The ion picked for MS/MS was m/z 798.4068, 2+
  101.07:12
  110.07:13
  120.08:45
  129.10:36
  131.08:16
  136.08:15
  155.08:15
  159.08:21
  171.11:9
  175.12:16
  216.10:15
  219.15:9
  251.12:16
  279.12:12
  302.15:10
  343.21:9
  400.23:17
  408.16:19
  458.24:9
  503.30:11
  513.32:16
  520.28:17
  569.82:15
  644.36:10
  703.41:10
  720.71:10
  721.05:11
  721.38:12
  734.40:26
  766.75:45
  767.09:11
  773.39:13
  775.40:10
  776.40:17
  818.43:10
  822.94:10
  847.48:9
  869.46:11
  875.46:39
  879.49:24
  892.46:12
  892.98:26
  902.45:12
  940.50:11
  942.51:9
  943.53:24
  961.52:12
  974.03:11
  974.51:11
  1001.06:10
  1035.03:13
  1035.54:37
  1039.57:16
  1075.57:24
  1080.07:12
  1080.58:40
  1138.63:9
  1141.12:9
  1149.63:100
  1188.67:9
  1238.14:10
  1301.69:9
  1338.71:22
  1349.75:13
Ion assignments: imm F = 120.08, y1 = 175.12, a2 = 251.12, b2 = 279.12, b3 = 408.16, y6 = 734.40, y7 = 847.48, y8 = 961.52, y9 = 1075.57, y10 = 1188.67
Likeliest peptide: MFELNNITEMVVR (prob. 99%)
Modified residues: none | Backbone bonds with an ion: 7 of 12 | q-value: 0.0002 | Source protein: Late competence development protein ComFB (DEACI_1335, A0A8S0W2U2) | Species: Acididesulfobacillus acetoxydans | Measured neutral mass: 1594.799 Da | Order taken from the database: M1-F2, T8-V12

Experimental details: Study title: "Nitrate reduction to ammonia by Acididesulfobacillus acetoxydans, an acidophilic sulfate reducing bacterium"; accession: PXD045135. Sample species: Acididesulfobacillus acetoxydans. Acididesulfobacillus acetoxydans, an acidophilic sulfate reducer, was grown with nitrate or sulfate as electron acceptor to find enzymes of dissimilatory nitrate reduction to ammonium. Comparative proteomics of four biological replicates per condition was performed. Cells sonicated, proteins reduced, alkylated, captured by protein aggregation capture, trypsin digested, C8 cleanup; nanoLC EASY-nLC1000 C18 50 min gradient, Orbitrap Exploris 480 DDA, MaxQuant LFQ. Sample conditions: strain: DSM 29876; material: cells; medium: anoxic basal medium with glycerol and yeast extract; time: mid-exponential phase; treatment: nitrate as electron acceptor (20 mM nitrate). Protease: trypsin. The instrument in this experiment was Orbitrap Exploris 480; ions were fragmented by HCD.